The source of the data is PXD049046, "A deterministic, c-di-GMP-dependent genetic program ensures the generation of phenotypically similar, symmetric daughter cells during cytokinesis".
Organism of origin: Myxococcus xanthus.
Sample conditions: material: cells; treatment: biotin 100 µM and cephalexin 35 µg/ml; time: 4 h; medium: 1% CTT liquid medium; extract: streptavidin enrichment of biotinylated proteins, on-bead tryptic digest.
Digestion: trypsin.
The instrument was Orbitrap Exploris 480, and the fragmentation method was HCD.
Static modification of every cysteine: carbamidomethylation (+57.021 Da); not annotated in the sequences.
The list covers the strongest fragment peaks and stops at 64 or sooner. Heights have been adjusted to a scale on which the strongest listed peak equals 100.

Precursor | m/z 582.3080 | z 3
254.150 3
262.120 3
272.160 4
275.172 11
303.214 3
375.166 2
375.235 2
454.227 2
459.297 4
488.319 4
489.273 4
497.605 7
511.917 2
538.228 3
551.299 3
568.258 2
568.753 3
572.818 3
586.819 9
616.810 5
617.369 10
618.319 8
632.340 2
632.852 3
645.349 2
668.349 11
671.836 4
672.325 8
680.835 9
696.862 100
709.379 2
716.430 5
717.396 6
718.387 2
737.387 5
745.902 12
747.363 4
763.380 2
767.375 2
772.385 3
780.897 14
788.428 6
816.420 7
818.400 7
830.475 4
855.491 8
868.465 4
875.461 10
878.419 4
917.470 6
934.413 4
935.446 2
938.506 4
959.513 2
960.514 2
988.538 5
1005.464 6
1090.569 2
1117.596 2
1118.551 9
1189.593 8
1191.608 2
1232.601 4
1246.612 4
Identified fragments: 254.150 is b(3)-H2O; 272.160 is b(3); 303.214 is y(2); 489.273 is y(4); 616.810 is y(11)^2; 618.319 is y(5); 671.836 is y(12)-H2O^2; 672.325 is y(12)-NH3^2; 680.835 is y(12)^2; 717.396 is y(6); 737.387 is y(13)^2; 772.385 is y(14)-NH3^2; 780.897 is y(14)^2; 788.428 is y(7); 816.420 is y(15)^2; 875.461 is y(8); 988.538 is y(9); 1117.596 is y(10); 1232.601 is y(11)
Best match: LASLQDELSAVEADRK [99%]
Formula: C73H125N21O28
Monoisotopic mass: 1743.9003 Da
Mass error: +1.1 ppm
Matched intensity: 27%
Bond coverage: 13 of 15
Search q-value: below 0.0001
From protein: Uncharacterized protein (MXAN_1142, Q1DD71)
Position in protein: 188-203
Neutral mass: 1743.902 Da
Order not fixed by the main ion series: A13-D14, R15-K16